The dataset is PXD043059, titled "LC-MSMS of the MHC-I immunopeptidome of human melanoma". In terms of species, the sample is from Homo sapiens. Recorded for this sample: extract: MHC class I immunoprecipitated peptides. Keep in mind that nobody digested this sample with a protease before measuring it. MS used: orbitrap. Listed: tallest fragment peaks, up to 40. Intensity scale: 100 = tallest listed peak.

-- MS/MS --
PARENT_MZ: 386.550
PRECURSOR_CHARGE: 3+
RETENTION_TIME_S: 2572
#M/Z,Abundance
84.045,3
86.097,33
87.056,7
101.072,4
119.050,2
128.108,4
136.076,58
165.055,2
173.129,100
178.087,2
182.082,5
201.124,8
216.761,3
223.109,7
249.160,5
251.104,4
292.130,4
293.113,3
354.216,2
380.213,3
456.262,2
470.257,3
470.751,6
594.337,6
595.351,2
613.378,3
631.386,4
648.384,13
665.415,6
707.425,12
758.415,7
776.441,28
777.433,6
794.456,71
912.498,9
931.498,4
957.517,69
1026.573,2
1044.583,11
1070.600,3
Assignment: SLYSIRKQY
Confidence: 99%
Modified residues: none
Formula: C53H84N14O15
Matched intensity: 83%
Backbone bonds with an ion: 6 of 8
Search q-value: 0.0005
Protein: Polyamine-transporting ATPase 13A3 (ATP13A3, Q9H7F0)
Location: 249-257
Protein's organism: Homo sapiens
Residues whose order the peaks leave open: R6-Q8
Identified fragments:
  84.045 immonium Q-NH3
  86.097 immonium L/I
  101.072 immonium Q
  136.076 immonium Y
  173.129 a2
  182.082 y1
  201.124 b2
  223.109 int. YS-CO
  251.104 int. YS
  292.130 y2-H2O
  293.113 y2-NH3
  354.216 y5++
  470.257 y7-H2O++
  470.751 y7-NH3++
  594.337 y4
  707.425 y5
  776.441 y6-H2O
  777.433 y6-NH3
  794.456 y6
  957.517 y7
  1070.600 y8